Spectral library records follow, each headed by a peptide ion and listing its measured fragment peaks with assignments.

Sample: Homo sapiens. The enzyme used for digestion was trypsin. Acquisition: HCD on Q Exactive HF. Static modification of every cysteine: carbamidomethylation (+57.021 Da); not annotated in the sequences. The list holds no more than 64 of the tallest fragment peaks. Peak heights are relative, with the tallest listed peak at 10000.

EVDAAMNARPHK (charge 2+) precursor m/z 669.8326
(120.081,7979)
(129.102,3882) "y1-H2O"
(130.086,1575) "y1-NH3"
(133.043,957)
(136.076,2898)
(147.113,3103) "y1"
(155.081,1436)
(173.129,1649)
(175.119,4004)
(183.113,2222)
(185.165,1041)
(187.072,952)
(199.181,1534)
(200.103,1230)
(201.124,7031) "a2"
(211.106,1858) "b2-H2O"
(228.134,1110)
(229.118,1819) "b2"
(237.123,1516)
(240.098,978)
(242.151,1875)
(243.135,1064)
(258.109,1732) "internal DAA"
(303.961,3220)
(313.187,1431)
(326.135,3325) "b3-H2O"
(335.667,1317)
(344.146,1411) "b3"
(360.133,1543)
(381.222,1719) "y3"
(397.171,1875) "b4-H2O"
(418.203,1768)
(447.164,1410)
(468.210,1135) "b5-H2O"
(489.242,5415)
(498.266,2098) "y9++"
(529.264,1069)
(555.779,1919) "y10++"
(560.279,8721)
(596.250,1292)
(605.250,2296)
(608.363,1492) "y5"
(642.352,2080)
(647.301,1306)
(660.826,3589) "parent-H2O++"
(688.336,7852)
(722.406,3188) "y6"
(761.389,1143)
(789.412,2197)
(801.422,10000)
(853.448,5005) "y7"
(860.455,4324)
(883.462,1241)
(900.494,4626)
(911.532,1197)
(912.542,1996)
(924.483,4014) "y8"
(925.474,1335)
(958.443,1139) "b9"
(973.531,1339)
(995.517,1885) "y9"
(999.558,1941)
(1110.548,4810) "y10"
(1127.615,952)
Chance of being right: 0.99

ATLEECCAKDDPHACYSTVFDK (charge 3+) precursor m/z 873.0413
(120.081,492) "Imm-F"
(129.102,1074) "y1-H2O"
(130.086,651) "y1-NH3"
(145.097,408) "a2"
(147.113,1241) "y1"
(166.061,799)
(173.092,694) "b2"
(175.119,483)
(187.144,256) "internal TL-CO"
(207.125,469) "internal PH-CO"
(215.138,282) "internal TL"
(217.083,322)
(226.119,222)
(235.119,3432) "internal PH"
(243.134,505) "internal LE"
(244.130,344) "y2-H2O"
(262.139,1526) "y2"
(268.165,1555) "b3-H2O"
(272.171,458)
(306.156,463) "internal PHA"
(409.208,1754) "y3"
(415.218,409) "b4"
(466.186,237) "internal PHAC"
(508.279,362) "y4"
(590.224,457)
(608.844,255)
(609.332,326)
(614.277,2717) "y10++"
(619.269,1307)
(653.801,787) "y11-H2O++"
(662.803,10000) "y11++"
(696.363,512) "y6"
(750.248,625)
(764.308,258) "b13++"
(778.318,282)
(799.322,322)
(841.876,230) "y14++"
(856.479,478)
(859.421,450) "y7"
(877.395,276) "y15++"
(879.292,555)
(898.385,331)
(916.393,454)
(957.405,396) "y16++"
(1008.342,477)
(1009.331,245)
(1019.451,1126) "y8"
(1037.423,554) "y17++"
(1063.469,463)
(1090.488,2787) "y9"
(1092.928,252)
(1093.454,429)
(1101.949,396) "y18++"
(1121.425,784)
(1166.468,534) "y19++"
(1178.490,937) "b10"
(1222.490,256)
(1223.011,231) "y20++"
(1223.512,547) "y20++ isotope"
(1227.540,357) "y10"
(1234.619,257)
(1275.495,396) "b11-H2O"
(1293.509,5969) "b11"
(1324.597,962) "y11"
Chance of being right: 0.99